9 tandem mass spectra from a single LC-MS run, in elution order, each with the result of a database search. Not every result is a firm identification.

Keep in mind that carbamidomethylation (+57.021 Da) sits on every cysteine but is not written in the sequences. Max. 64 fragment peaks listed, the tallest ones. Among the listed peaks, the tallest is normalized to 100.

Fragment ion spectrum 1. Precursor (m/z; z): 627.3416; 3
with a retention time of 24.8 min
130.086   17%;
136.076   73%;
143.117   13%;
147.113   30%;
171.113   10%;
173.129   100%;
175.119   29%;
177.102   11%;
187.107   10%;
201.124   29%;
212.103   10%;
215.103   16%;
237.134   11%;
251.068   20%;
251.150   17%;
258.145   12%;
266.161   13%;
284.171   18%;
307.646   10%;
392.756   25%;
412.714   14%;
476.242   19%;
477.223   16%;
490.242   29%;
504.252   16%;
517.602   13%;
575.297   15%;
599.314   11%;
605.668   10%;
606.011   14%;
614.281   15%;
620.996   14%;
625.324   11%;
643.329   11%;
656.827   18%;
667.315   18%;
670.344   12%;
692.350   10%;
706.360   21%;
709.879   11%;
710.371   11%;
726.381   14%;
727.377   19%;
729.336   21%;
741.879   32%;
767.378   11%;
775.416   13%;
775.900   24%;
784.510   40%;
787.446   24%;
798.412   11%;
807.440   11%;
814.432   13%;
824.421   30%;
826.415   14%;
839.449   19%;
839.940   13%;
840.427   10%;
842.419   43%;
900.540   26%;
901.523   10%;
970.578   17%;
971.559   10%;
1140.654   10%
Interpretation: M(ox)ERPAQLHLGYVALHK isolated at M+1, good; else MERP(ox)AQLHLGYVALHK isolated at M+1, speculative
Same sequence; the site is what is uncertain.
PTMs: oxidation on M1 | Residues whose order the peaks leave open: M1-Q6
Peaks accounted for (top candidate): y1-NH3 = 130.086, Y immonium = 136.076, y1 = 147.113, y2-H2O = 266.161, y2 = 284.171, b8²⁺ = 490.242, b10²⁺ = 575.297, p-CH4SO³⁺ = 605.668, p-H2O³⁺ = 620.996, b11²⁺ = 656.827, b12²⁺ = 706.360, b6 = 729.336, b13²⁺ = 741.879, y7 = 787.446, b7 = 842.419

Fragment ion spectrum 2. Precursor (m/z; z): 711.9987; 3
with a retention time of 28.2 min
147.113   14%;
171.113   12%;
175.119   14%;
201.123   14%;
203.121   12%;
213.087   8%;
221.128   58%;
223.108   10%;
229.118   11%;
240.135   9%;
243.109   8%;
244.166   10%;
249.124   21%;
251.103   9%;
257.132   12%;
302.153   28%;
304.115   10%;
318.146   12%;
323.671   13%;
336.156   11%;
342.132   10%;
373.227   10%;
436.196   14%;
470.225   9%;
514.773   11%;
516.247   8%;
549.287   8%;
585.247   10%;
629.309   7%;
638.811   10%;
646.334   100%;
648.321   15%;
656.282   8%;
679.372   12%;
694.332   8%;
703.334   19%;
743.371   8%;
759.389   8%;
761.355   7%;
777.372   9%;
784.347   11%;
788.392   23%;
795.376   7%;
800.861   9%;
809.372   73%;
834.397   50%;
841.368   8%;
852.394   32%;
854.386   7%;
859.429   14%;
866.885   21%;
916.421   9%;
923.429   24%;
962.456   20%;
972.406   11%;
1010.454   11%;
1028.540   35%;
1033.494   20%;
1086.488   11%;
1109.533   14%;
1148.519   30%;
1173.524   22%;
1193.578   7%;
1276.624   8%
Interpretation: LGMVDPDEKDAQGMPLTCR isolated at M+1, firm
PTMs: only the fixed ones | Residues whose order the peaks leave open: P6-D7, T17-C18
Peaks accounted for: b2 = 171.113, y1 = 175.119, int. DP = 213.087, b3 = 302.153, y5²⁺ = 323.671, int. PDE = 342.132, y3 = 436.196, int. PDEK = 470.225, b5 = 516.247, y4 = 549.287, y5-NH3 = 629.309, y11²⁺ = 638.811, y5 = 646.334, y12-H2O²⁺ = 694.332, y12²⁺ = 703.334, y6 = 777.372, b15-NH3²⁺ = 784.347, y14-NH3²⁺ = 800.861, y14²⁺ = 809.372, y7 = 834.397, y15²⁺ = 866.885, y16²⁺ = 916.421, y8 = 962.456, y18²⁺ = 1010.454, y9 = 1033.494, y10 = 1148.519, y11 = 1276.624

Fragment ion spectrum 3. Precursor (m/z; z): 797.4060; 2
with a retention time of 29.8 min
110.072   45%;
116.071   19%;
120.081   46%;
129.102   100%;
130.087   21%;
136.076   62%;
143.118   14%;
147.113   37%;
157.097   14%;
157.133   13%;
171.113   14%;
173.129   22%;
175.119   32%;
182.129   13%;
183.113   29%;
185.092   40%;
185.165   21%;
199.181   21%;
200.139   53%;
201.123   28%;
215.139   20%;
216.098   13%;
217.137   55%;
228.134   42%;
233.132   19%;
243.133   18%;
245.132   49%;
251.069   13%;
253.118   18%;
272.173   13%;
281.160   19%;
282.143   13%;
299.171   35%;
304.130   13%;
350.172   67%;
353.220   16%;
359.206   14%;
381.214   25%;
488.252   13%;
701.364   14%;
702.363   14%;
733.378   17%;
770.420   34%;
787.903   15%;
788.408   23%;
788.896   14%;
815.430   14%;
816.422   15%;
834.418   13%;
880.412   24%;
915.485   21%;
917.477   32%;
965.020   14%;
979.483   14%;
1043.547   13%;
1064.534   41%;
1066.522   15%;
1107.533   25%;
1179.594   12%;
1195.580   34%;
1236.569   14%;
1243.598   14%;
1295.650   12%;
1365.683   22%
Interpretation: QVAVMFNQQESALK isolated at M+1, good
PTMs: none | Residues whose order the peaks leave open: Q1-V2, N7-L13
Peaks accounted for: F immonium = 120.081, y1-H2O = 129.102, y1-NH3 = 130.087, y1 = 147.113, a2 = 200.139, b2 = 228.134, b3-H2O = 281.160, b3-NH3 = 282.143, b3 = 299.171, b4-NH3 = 381.214, p-H2O²⁺ = 787.903, p-H2O²⁺ 13C = 788.408, y8 = 917.477, y9 = 1064.534, y10 = 1195.580, y12 = 1365.683

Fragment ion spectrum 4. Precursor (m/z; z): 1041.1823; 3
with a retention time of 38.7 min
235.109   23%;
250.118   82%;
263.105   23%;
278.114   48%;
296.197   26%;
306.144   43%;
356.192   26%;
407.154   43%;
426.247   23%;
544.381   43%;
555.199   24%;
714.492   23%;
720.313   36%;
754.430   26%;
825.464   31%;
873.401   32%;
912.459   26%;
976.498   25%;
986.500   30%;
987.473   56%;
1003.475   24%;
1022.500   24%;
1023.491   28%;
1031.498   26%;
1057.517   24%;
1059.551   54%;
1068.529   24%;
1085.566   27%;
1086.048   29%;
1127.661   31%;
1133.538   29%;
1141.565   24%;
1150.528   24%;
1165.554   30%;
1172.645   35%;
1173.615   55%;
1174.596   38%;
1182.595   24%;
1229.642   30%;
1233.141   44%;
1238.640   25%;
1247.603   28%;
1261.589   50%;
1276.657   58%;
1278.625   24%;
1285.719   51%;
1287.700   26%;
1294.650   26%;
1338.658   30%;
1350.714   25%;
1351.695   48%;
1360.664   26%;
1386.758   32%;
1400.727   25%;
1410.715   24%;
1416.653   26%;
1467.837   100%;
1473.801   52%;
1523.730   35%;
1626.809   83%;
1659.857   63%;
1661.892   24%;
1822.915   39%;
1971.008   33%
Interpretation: TEEKNSPSIFSPTLKQNTPTLGN(deam)NFAER, speculative; else TEEKNSPSIFSPTLKQNTPTLGNN(deam)FAER, speculative; else TEEKNSPSIFSPTLKQ(deam)NTPTLGNNFAER, speculative; else TEEKNSPSIFSPTLKQN(deam)TPTLGNNFAER, speculative
Same sequence; the site is what is uncertain.
Peaks accounted for (top candidate): b8 = 873.401, y18-NH3²⁺ = 986.500, y9 = 1022.500, y19-H2O²⁺ = 1059.551, y19²⁺ = 1068.529, b10 = 1133.538, b15 = 1659.857, y18-H2O = 1971.008

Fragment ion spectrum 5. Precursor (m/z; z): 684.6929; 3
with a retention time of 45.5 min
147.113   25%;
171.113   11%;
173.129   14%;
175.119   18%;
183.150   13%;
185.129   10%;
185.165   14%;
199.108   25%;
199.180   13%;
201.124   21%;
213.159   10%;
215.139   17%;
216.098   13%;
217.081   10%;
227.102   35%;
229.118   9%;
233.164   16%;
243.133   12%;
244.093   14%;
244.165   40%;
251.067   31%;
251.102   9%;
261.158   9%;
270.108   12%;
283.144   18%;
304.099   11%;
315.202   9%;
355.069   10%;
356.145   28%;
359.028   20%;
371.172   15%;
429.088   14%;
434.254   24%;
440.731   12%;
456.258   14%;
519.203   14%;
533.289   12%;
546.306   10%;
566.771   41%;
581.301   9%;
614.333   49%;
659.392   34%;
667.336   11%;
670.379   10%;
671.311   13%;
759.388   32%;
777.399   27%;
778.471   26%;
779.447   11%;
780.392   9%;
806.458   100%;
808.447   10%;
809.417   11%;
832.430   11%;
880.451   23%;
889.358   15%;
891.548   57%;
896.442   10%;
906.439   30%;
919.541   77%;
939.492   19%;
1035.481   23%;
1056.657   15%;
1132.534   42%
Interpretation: FRLELFLPEEYPMAAPK isolated at M+1, firm
PTMs: none | Residues whose order the peaks leave open: F1-E4, P12-A14
Peaks accounted for: y1 = 147.113, int. PE-CO = 199.108, int. LE-CO = 215.139, int. PE = 227.102, int. LF-CO = 233.164, int. LE = 243.133, y2 = 244.165, int. LF = 261.158, y3 = 315.202, int. PEE = 356.145, int. PMAA = 371.172, b4 = 546.306, y10²⁺ = 566.771, y6 = 614.333, b5 = 659.392, b12-NH3²⁺ = 759.388, y7 = 777.399, b6 = 806.458, a7 = 891.548, y8 = 906.439, b7 = 919.541, y9 = 1035.481, y10 = 1132.534

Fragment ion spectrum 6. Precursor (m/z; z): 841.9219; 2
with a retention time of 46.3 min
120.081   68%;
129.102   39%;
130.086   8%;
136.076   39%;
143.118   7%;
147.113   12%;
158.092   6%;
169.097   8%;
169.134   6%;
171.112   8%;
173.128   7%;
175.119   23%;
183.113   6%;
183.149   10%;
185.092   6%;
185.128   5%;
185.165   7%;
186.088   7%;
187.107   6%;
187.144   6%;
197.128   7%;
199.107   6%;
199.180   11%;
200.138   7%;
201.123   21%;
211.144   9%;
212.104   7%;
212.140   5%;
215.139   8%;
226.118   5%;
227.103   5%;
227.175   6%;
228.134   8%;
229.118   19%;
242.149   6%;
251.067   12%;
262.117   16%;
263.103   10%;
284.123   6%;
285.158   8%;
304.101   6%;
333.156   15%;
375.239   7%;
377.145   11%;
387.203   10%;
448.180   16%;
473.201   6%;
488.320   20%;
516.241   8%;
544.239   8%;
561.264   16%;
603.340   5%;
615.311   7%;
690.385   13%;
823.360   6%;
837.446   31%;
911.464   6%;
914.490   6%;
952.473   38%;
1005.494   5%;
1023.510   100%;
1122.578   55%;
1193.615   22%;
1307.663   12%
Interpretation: LDFNAVADFSDLSIR, firm
PTMs: none | Termini: one end was not made by the enzyme | Residues whose order the peaks leave open: L1-D2, L12-I14
Peaks accounted for: F immonium = 120.081, int. AV-CO = 143.118, y1-NH3 = 158.092, int. AV = 171.112, y1 = 175.119, int. NA = 186.088, a2 = 201.123, b2 = 229.118, int. AVA = 242.149, int. FN = 262.117, int. DF = 263.103, int. NAV = 285.158, int. FNA = 333.156, int. DFN = 377.145, int. DFNA = 448.180, b4-NH3 = 473.201, y4 = 488.320, b5-NH3 = 544.239, b5 = 561.264, y5 = 603.340, y6 = 690.385, y7 = 837.446, y8 = 952.473, y9-H2O = 1005.494, y9 = 1023.510, y10 = 1122.578, y11 = 1193.615, y12 = 1307.663

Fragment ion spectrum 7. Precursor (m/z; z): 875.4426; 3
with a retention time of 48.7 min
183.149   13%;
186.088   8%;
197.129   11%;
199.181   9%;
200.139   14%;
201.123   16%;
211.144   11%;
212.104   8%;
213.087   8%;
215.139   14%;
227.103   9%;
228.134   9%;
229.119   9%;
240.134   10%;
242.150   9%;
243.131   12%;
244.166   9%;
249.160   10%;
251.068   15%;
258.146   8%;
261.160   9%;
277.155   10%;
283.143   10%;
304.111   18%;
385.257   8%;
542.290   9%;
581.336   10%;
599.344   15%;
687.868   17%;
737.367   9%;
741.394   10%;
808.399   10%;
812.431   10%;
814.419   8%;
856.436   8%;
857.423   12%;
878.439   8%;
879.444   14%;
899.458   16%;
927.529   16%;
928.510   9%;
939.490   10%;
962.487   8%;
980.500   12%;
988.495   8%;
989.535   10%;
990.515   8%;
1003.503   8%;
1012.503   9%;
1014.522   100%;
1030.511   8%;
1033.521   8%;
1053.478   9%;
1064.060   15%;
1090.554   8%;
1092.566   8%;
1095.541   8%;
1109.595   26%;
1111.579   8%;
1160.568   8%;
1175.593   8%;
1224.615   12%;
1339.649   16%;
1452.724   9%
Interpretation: AVYFNADIYLLDDPLSAVDSHVGK isolated at M+2, good; else AVYFN(deam)ADIYLLDDPLSAVDSHVGK isolated at M+1, speculative
The 1 Da shift has two readings: isotope or deamidation.
PTMs: none | Residues whose order the peaks leave open: A1-N5, A6-L10, P14-L15, V18-H21, V22-K24
Peaks accounted for (top candidate): int. SAV-H2O = 240.134, int. SAV = 258.146, y7 = 741.394, y8 = 812.431, y16-NH3²⁺ = 856.436, y9 = 899.458, y19²⁺ = 1014.522, y11-NH3 = 1092.566, y11 = 1109.595, b21²⁺ = 1160.568, y12 = 1224.615, y13 = 1339.649, y14 = 1452.724

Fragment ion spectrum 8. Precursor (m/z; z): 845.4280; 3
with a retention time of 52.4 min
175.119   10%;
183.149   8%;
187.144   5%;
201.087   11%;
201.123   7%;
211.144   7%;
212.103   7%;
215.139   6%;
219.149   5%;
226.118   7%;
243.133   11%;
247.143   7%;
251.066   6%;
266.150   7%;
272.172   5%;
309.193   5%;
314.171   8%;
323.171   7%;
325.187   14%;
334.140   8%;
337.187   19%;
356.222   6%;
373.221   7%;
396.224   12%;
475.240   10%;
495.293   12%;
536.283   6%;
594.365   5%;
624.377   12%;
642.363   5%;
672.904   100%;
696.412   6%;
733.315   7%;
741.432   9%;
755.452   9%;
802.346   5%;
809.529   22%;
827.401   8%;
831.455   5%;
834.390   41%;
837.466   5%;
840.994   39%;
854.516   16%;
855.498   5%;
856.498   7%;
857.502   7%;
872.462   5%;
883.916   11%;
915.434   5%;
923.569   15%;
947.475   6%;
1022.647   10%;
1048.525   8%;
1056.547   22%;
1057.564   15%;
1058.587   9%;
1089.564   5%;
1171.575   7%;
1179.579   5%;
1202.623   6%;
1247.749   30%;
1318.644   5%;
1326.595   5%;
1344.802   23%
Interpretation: none found

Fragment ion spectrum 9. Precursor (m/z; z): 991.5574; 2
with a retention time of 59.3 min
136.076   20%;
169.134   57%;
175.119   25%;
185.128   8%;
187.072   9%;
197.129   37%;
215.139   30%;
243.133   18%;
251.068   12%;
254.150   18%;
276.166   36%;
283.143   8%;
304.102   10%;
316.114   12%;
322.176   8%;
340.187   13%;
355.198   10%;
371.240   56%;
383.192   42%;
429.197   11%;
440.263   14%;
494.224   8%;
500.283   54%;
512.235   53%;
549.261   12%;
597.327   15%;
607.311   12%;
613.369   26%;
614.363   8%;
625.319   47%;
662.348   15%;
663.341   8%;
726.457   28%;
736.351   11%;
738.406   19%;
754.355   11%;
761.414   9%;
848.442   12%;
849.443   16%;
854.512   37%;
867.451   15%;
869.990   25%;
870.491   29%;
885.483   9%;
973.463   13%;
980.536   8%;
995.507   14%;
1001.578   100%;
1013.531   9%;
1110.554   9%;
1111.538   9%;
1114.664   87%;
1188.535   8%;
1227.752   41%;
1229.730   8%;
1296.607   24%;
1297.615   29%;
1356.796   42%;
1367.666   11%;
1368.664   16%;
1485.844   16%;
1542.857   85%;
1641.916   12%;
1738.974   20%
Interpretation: ELPVGEEIIFQLIEPVR isolated at M+1, firm
PTMs: none | Residues whose order the peaks leave open: E1-L2, P15-V16
Peaks accounted for: int. PV-CO = 169.134, y1 = 175.119, int. GE = 187.072, int. PV = 197.129, a2 = 215.139, b2 = 243.133, int. PVG = 254.150, int. GEE = 316.114, b3-H2O = 322.176, b3 = 340.187, y3 = 371.240, int. PVGE = 383.192, int. GEEI = 429.197, y4 = 500.283, int. PVGEE = 512.235, a6 = 597.327, b6-H2O = 607.311, y5 = 613.369, b6 = 625.319, y6 = 726.457, b7-H2O = 736.351, b7 = 754.355, b8-H2O = 849.443, y7 = 854.512, b8 = 867.451, y15²⁺ = 869.990, y15²⁺ 13C = 870.491, b9 = 980.536, y8 = 1001.578, y9 = 1114.664, y10 = 1227.752, y11 = 1356.796, y12 = 1485.844, y13 = 1542.857, y14 = 1641.916, y15 = 1738.974

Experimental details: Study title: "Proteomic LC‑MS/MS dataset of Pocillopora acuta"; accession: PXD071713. The analysed material came from Pocillopora acuta. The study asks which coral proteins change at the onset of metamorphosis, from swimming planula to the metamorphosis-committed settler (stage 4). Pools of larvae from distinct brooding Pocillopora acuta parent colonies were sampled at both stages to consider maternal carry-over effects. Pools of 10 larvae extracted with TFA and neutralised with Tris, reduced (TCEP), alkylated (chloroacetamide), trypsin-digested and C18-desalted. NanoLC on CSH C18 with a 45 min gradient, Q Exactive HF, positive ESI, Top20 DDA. Sample conditions: material: whole larvae (pool of 10); time: planula larva. The protein sample was treated with trypsin for digestion. Peptides were fragmented with HCD and the spectra were recorded on Q Exactive HF.